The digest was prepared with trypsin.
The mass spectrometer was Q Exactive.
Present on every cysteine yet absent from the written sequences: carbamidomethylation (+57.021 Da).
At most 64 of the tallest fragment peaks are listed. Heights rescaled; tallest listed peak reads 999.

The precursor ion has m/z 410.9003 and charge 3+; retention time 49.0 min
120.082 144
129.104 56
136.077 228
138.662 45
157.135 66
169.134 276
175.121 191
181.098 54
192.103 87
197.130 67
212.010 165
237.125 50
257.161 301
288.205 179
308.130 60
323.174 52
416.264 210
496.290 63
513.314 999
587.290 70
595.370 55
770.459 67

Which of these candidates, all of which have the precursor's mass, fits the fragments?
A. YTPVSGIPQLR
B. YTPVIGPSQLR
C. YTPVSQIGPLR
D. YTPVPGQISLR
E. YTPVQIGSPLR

Answer: A
Matches among the b and y ions: 6 for A, 4 for B, 3 for C, 3 for D and 3 for E.

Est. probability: 99%
Annotation: 136.077 = imm(Y), 169.134 = internal PV-CO, 175.121 = y1, 197.130 = internal PV, 237.125 = a2, 257.161 = y4++, 288.205 = y2, 416.264 = y3, 496.290 = y4-NH3, 513.314 = y4, 587.290 = b6-H2O, 770.459 = y7